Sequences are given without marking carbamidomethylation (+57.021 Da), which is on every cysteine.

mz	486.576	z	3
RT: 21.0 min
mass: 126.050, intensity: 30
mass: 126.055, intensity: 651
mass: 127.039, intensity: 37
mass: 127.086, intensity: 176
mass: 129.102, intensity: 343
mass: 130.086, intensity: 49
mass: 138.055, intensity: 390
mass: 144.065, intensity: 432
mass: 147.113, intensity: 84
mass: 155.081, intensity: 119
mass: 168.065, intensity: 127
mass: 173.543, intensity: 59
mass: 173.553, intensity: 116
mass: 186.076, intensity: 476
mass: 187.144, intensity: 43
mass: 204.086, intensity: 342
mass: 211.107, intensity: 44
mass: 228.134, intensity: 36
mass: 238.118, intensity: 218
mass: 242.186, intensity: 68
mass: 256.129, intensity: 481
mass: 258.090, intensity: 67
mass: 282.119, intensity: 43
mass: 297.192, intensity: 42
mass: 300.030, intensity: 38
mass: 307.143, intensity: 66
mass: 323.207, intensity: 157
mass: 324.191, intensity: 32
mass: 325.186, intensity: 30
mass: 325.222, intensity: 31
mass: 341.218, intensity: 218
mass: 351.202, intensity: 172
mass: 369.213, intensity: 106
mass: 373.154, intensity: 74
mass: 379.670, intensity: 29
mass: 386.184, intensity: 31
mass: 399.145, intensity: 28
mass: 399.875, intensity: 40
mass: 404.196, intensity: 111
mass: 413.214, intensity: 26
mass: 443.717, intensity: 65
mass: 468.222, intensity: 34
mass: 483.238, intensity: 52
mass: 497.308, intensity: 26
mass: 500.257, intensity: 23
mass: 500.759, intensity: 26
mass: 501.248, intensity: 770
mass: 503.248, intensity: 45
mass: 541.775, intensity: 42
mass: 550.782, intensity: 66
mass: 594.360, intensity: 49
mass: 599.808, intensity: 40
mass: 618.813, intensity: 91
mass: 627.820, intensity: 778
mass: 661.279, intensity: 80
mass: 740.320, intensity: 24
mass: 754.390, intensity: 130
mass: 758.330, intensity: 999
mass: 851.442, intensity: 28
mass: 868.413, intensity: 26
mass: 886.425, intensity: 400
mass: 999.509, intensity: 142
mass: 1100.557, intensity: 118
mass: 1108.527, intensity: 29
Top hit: GPT[+203.0794]IKPCPPCK
Confidence: high, 90%
Molecular formula: C62H104N16O20S2; Calculated mass: 1456.7054 Da; Neutral mass: 1456.706 Da; Residues the ladder does not order: none
Peak assignments: y1 (147.113), y2 (307.143), y3 (404.196), y4 (501.248), y5 (661.279), y6 (758.330), y6^2+ (379.670), y7 (886.425), y7^2+ (443.717), y8 (999.509), y8^2+ (500.257), y9 (1100.557), y9^2+ (550.782), y10^3+ (399.875), b2 (155.081), b3 (256.129), b4 (369.213), b5 (497.308), b6 (594.360), b7 (754.390), b8 (851.442), b10 (1108.527), y1-H2O (129.102), y1-NH3 (130.086), y3-H2O (386.184), y4-H2O (483.238), y9-H2O^2+ (541.775), b3-H2O (238.118), b4-H2O (351.202), a2 (127.086), a3 (228.134), a4 (341.218), HexNAc fragment (138.055), HexNAc fragment (144.065), HexNAc-2H2O (168.065), HexNAc-H2O (186.076), HexNAc (204.086), Y0^2+ (627.820), int IK (242.186), int PC (258.090), y8^2+ isotope (500.759)

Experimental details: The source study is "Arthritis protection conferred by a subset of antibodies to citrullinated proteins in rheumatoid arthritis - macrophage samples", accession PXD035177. The material is from Mus musculus. The study tests whether monoclonal anti-citrullinated protein antibodies from rheumatoid arthritis patients are pathogenic or protective in mouse arthritis models. For this dataset, proteins from LPS-stimulated mouse macrophages were immunoprecipitated with biotinylated monoclonal antibodies (E4, the L2 antibody and the E4 mutant) to compare which proteins each antibody binds. The protein sample was treated with trypsin for digestion. Instrument: Orbitrap Fusion Lumos (fragmentation by HCD).